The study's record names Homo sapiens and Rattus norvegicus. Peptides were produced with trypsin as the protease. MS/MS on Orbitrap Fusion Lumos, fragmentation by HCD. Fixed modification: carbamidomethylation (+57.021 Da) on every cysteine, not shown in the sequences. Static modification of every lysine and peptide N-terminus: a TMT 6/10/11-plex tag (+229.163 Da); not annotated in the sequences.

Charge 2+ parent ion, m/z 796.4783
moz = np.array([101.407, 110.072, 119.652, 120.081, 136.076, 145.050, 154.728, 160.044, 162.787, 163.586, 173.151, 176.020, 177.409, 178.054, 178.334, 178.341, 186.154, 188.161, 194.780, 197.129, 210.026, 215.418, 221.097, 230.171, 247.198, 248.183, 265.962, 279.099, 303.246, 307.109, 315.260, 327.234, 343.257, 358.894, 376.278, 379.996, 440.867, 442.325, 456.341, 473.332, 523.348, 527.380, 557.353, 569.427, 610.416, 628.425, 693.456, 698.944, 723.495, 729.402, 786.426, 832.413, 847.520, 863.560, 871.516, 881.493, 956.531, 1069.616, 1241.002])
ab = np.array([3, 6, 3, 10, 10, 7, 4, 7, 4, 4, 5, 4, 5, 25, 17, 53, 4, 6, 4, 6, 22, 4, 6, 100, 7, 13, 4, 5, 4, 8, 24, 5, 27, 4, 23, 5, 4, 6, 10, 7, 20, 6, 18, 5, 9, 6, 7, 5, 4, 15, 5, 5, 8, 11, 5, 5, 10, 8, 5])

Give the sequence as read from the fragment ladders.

At charge 2+, a precursor m/z of 796.4783 gives a neutral mass of 1590.942 Da.

Take water plus a proton (19.018) as the start and read the y series from the C-terminus:
y1 376.278: +357.260 = K(+229.16)
y2 523.348: +147.070 = F
y4 693.456: +170.108 = a mass that would fit A + V, or G + L/I
y6 863.560: +170.104 = a mass that would fit A + V, or G + L/I
Final y -> MH+: 728.39 = an unresolved gap

b ions in order from the N-terminus, measured from a proton (1.007):
b1 343.257: +342.250 = L/I with the terminal +229.16
b2 442.325: +99.068 = V
b3 557.353: +115.028 = D
b5 729.402: +172.049 = a mass that would fit D + G
b6 786.426: +57.024 = G
b8 956.531: +170.105 = a mass that would fit A + V, or G + L/I
b9 1069.616: +113.085 = L/I
Step from the final b ion to the whole peptide (MH+ - H2O): 504.32 = a mass that would fit F + K(+229.16)

Across the two ladders, b 786.426 to the complement of y 693.456: 113.07 = L/I
Across the two ladders, b 956.531 to the complement of y 693.456: 57.03 = G

These steps get as far as LVD<172.049>GLGLFK, leaving the gaps open. I and L are not distinguished.

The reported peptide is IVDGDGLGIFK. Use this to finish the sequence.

172.049 = GD (calculated 172.048)
The peptide's calculated mass is 1590.939 Da.

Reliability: 99%
Peak assignments: {"immonium F": 120.08, "intact tag": 230.17, "a1": 315.26, "b1": 343.26, "y1": 376.28, "b2": 442.33, "y2": 523.35, "b3": 557.35, "y4": 693.46, "b5": 729.40, "b6": 786.43, "y6": 863.56, "b7-H2O": 881.49, "b8": 956.53, "b9": 1069.62}